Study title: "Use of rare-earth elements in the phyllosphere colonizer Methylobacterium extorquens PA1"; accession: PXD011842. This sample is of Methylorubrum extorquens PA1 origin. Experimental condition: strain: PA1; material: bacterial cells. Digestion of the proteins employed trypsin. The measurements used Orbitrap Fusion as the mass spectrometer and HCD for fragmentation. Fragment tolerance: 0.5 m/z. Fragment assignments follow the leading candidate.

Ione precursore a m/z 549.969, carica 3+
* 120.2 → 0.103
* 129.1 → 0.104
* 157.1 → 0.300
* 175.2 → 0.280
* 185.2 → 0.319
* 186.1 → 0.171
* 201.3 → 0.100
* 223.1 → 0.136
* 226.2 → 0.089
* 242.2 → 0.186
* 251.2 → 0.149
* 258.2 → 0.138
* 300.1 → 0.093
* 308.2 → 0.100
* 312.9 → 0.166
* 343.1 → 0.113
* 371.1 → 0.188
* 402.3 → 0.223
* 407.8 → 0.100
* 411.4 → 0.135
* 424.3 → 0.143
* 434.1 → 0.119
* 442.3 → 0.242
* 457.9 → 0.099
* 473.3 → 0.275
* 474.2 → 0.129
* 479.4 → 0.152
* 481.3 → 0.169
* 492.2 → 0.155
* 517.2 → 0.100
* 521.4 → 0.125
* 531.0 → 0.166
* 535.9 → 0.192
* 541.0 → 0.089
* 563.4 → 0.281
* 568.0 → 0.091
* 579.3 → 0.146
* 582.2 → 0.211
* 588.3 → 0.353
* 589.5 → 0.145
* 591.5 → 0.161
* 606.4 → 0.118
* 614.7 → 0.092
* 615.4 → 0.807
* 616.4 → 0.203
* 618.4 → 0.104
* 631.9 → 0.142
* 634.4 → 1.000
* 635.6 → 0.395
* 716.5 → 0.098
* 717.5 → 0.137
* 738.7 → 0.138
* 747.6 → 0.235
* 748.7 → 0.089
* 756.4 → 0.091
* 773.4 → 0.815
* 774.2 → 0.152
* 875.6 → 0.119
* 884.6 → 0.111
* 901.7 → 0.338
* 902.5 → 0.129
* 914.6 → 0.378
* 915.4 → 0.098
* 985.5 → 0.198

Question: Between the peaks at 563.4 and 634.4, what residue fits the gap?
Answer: The gap amounts to 71.0; the matching residue is alanine (A) at residue mass 71.0.

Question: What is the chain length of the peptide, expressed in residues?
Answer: It has 17 residues.

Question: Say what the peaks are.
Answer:
* 175.2 = y1
* 402.3 = y4
* 473.3 = y5
* 588.3 = y6
* 716.5 = y7
* 773.4 = y8
* 901.7 = y9
* 563.4 = b6
* 634.4 = b7
* 875.6 = b9
* 531.0 = b11 2+
* 157.1 = y1-H2O
* 914.6 = b10-H2O
* 606.4 = a7
* 902.5 = y9 13C
* 915.4 = b10-H2O 13C

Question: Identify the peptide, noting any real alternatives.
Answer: HAGLLAAIQGQDAGAVR (prob. 0.99)